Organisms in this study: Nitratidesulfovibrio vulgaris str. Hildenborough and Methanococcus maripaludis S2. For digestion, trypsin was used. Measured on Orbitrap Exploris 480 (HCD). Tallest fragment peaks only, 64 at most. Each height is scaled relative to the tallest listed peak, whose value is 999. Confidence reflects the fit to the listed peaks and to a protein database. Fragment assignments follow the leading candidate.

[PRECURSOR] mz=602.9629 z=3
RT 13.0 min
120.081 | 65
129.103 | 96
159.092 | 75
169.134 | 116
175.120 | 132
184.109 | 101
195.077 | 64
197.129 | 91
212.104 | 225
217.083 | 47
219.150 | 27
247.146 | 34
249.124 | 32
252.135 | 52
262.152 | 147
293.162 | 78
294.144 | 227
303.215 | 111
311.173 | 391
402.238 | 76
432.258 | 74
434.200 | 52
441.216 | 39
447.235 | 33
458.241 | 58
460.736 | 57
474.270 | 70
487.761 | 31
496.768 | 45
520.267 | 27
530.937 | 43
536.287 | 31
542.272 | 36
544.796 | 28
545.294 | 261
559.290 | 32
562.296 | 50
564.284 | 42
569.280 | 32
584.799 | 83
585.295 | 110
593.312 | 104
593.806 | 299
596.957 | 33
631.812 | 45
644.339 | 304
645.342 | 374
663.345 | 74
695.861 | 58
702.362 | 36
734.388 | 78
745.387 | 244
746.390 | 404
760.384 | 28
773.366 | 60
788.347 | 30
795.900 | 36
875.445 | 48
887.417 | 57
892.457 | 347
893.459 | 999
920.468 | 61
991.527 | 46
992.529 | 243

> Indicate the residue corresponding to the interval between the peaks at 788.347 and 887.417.
The separation is 99.070, consistent with valine (V) at residue mass 99.068.

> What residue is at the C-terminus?
Residue: arginine (R).

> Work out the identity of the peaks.
imm W: 159.092
y1: 175.120
b2: 217.083
y2: 262.152
y4: 434.200
y8 2+: 460.736
y15 3+: 530.937
y5: 562.296
y16 3+: 569.280
prec-H2O 3+: 596.957
y12 2+: 631.812
y6: 663.345
y13 2+: 695.861
y7: 734.388
y14 2+: 760.384
b15 2+: 773.366
b8: 788.347
y15 2+: 795.900
b9: 887.417
y8: 920.468

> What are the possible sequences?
{"TDAEKDGAVWATKGDSR": 0.99}
Likely also present: NPVFTPDEKR, 2+, precursor 601.82. Ions: b2 212.104, y2 303.215, b3 311.173, y3 432.258, b4 458.241, b5 559.290, y5 644.339, y6 745.387, y7 892.457, y8 991.527